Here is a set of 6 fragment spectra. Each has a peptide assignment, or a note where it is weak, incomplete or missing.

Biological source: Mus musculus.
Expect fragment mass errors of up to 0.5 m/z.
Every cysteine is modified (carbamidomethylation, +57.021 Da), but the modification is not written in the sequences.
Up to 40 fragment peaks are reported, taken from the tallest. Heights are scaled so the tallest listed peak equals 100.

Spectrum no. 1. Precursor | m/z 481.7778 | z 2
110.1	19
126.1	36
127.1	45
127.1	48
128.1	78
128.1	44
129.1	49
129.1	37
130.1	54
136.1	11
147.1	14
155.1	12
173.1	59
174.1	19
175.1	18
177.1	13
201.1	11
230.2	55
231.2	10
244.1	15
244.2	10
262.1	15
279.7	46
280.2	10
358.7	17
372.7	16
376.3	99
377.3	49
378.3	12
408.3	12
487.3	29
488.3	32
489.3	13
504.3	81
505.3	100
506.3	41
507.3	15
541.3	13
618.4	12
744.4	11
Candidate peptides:
1. N[Deamidated]LFELVVK | 50%
2. KTVCLVSR | 20%
Precursor neutral mass: 961.541 Da
Fragment matches for the leading candidate:
y1	147.1
b3	376.3
b4	505.3
b5	618.4
b4-18	487.3
a2	201.1
b4 iso1	506.3

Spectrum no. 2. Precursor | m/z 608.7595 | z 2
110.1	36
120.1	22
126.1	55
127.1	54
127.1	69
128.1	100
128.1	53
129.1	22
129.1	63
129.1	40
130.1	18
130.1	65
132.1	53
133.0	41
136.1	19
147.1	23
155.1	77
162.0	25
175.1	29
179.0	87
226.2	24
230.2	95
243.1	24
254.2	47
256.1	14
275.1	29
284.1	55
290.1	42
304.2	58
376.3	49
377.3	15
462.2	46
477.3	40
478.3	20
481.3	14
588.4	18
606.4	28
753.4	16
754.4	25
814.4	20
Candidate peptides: unassigned
Precursor neutral mass: 1215.504 Da

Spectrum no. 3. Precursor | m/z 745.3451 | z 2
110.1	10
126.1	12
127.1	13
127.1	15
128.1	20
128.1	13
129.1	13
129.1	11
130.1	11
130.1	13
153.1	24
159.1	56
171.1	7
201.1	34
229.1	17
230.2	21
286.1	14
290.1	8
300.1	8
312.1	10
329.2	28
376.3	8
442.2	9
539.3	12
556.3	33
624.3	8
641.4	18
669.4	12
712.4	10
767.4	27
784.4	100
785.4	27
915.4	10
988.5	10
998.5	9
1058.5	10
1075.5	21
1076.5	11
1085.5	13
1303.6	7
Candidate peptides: unassigned
Precursor neutral mass: 1488.676 Da

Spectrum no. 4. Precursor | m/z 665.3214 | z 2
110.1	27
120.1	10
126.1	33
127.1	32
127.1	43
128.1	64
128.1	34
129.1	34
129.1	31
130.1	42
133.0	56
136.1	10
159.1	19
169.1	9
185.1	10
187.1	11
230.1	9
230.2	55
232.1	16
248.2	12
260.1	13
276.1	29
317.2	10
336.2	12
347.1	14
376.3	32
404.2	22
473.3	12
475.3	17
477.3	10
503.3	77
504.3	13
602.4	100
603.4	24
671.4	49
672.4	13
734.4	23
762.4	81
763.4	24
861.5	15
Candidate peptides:
1. CN[Deamidated]QVVLHTTQK picked at isotope +1 | 30%
Precursor neutral mass: 1328.628 Da (M+1 peak)
Fragment matches:
y3	376.3
y4	477.3
b2	276.1
b3	404.2
b4	503.3
b5	602.4
a1	133.0
a2	248.2
a4	475.3
Imm-H	110.1
b4 iso1	504.3
b5 iso1	603.4

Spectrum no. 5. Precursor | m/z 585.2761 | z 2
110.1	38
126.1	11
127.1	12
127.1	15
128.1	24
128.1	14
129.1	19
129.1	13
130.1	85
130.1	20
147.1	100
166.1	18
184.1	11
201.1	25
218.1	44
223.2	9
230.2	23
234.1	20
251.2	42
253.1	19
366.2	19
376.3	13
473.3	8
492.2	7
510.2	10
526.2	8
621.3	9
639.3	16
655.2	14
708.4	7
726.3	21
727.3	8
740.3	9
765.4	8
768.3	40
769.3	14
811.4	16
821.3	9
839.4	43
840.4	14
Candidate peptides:
1. KAT[Phospho]Q[Deamidated]EEAAIK | 60%
2. LAEEKT[Phospho]EAAK | 10%
Precursor neutral mass: 1168.538 Da
Fragment matches for the leading candidate:
y1	147.1
b4	510.2
b5	639.3
b6	768.3
b7	839.4
y1-17	130.1
b4-18	492.2
b5-18	621.3
b7-18	821.3
a6	740.3
a7	811.4
b6 iso1	769.3
b7 iso1	840.4

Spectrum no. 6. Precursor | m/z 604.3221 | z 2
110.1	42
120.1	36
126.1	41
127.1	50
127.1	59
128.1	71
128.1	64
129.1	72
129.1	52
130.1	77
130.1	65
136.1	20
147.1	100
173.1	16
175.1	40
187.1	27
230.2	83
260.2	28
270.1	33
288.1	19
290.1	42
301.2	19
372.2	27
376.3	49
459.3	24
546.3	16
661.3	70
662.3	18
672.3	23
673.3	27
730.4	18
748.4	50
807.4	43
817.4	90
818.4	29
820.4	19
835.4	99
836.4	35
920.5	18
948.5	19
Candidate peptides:
1. EQ[Deamidated]Q[Deamidated]RQYLLK | 70%
2. EQ[Deamidated]QRQ[Deamidated]YLLK | 20%
3. EQQ[Deamidated]RQ[Deamidated]YLLK | 10%
Precursor neutral mass: 1206.630 Da
Fragment matches for the leading candidate:
y1	147.1
y2	260.2
y6	820.4
b5	672.3
b6	835.4
b7	948.5
y1-18	129.1
a7	920.5
Imm-Y	136.1
b6 iso1	836.4